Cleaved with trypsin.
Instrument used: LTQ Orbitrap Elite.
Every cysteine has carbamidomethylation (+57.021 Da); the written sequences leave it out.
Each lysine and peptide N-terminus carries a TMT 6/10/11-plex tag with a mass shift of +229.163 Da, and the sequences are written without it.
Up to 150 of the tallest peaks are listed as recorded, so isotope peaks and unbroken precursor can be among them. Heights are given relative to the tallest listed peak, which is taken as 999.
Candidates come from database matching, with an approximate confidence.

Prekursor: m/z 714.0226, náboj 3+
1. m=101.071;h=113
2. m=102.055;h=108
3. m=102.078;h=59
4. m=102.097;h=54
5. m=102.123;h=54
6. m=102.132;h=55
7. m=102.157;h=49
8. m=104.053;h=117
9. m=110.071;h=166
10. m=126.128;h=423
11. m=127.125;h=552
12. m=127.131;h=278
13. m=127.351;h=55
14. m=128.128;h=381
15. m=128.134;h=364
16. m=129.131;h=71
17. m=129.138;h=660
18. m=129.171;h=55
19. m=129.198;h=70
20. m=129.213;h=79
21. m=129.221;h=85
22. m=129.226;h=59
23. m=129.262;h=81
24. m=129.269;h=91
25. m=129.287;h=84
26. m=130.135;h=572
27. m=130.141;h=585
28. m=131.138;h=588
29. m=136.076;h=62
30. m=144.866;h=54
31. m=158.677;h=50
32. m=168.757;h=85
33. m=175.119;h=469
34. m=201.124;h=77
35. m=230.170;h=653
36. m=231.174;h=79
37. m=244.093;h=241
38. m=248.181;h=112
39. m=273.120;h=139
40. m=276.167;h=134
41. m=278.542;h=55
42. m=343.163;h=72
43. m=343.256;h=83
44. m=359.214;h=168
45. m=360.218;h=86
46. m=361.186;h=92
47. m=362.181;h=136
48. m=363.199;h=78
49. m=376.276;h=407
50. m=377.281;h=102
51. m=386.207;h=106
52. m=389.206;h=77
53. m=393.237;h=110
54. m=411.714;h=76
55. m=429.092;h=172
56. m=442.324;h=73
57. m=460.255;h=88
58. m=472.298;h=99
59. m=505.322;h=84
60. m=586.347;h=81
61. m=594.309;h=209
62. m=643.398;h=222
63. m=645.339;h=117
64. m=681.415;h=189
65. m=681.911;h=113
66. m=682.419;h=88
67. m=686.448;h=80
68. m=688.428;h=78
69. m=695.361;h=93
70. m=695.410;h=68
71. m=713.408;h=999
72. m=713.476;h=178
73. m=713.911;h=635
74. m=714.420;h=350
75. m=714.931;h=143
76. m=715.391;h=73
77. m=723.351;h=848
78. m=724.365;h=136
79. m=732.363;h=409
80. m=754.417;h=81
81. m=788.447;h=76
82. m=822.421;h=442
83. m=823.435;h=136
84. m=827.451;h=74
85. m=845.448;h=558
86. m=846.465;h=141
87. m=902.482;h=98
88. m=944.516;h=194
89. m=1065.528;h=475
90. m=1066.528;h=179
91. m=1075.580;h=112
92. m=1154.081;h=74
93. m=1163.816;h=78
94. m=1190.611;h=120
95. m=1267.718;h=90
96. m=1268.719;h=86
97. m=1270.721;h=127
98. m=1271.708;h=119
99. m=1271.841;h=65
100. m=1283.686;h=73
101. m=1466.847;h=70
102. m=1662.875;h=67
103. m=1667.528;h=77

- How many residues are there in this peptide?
  The peptide is 17 residues long.

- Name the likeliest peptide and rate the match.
  1. YSNEVQDMVLSNAVADR 0.99

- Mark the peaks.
  imm(Q) = 101.07; imm(E) = 102.06; imm(M) = 104.05; reporter ion = 126.13; reporter ion = 127.13; reporter ion = 127.13; reporter ion = 128.13; reporter ion = 128.13; reporter ion = 129.13; reporter ion = 129.14; reporter ion = 130.14; reporter ion = 130.14; reporter ion = 131.14; imm(Y) = 136.08; y1+ = 175.12; intact tag = 230.17; intact tag iso1 = 231.17; y2-NH3+ = 273.12; internal NEV = 343.16; y3+ = 361.19; b1+ = 393.24; y4+ = 460.26; b3+ = 594.31; a4+ = 695.36; b4+ = 723.35; y7+ = 732.36; b5+ = 822.42; y8+ = 845.45; y9+ = 944.52

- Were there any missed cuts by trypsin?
  Zero.

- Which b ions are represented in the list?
  b1, b3, b4 and b5.

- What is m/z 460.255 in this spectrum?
  m/z 460.255 is identified as y4+, representing the last 4 residues (VADR), charge 1+.